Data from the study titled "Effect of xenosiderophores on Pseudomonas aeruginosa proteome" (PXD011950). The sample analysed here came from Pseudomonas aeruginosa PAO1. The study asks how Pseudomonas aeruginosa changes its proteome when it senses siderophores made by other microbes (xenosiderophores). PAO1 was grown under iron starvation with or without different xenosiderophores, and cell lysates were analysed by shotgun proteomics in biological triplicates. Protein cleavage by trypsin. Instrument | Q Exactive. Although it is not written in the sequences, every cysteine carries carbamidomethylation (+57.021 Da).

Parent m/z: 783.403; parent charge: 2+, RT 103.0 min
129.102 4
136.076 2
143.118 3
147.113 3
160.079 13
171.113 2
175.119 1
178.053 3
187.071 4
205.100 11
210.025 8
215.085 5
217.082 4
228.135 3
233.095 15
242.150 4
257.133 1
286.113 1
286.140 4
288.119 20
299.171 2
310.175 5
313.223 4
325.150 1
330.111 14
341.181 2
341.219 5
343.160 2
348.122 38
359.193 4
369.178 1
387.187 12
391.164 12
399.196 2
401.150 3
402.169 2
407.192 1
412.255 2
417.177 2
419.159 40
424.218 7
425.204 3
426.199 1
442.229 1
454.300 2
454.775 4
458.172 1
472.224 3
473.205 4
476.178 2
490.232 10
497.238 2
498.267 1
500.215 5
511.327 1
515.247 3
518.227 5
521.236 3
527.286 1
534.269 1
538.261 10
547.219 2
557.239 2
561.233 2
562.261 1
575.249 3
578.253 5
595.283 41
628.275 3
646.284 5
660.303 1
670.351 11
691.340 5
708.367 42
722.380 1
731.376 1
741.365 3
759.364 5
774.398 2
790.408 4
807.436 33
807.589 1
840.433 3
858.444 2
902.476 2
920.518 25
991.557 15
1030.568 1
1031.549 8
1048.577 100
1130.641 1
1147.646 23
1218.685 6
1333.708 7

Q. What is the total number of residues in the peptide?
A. Its length is 15 residues.

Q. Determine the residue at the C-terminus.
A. Lysine, K.

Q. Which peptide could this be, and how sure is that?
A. {"MTDAVGALVLGNNYK": 0.99}

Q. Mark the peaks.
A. {"y1": 147.113, "y2": 310.175, "y3": 424.218, "y4": 538.261, "y5": 595.283, "y6": 708.367, "y7": 807.436, "y8": 920.518, "y9": 991.557, "y10": 1048.577, "y11": 1147.646, "y12": 1218.685, "y13": 1333.708, "b2": 233.095, "b3": 348.122, "b4": 419.159, "b5": 518.227, "b6": 575.249, "b7": 646.284, "b8": 759.364, "b9": 858.444, "y1-H2O": 129.102, "y3-NH3": 407.192, "y4-NH3": 521.236, "y5-NH3": 578.253, "y6-NH3": 691.340, "y7-NH3": 790.408, "y10-NH3": 1031.549, "b2-H2O": 215.085, "b3-H2O": 330.111, "b4-H2O": 401.150, "b5-H2O": 500.215, "b6-H2O": 557.239, "b7-H2O": 628.275, "b8-H2O": 741.365, "b9-H2O": 840.433, "a2": 205.100, "a4": 391.164, "a5": 490.232, "a8": 731.376, "precursor-H2O^2+": 774.398, "int AV-CO": 143.118, "int AV": 171.113, "int DA": 187.071, "int TD": 217.082, "int AVG": 228.135, "int GAL": 242.150, "int GNN": 286.113, "int DAV": 286.140, "int TDA": 288.119, "int AVGA": 299.171, "int VGAL": 341.219, "int DAVG": 343.160, "int TDAV": 387.187, "int LGNN": 399.196, "Imm-Y": 136.076}

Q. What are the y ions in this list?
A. y1, y2, y3, y4, y5, y6, y7, y8, y9, y10, y11, y12 and y13.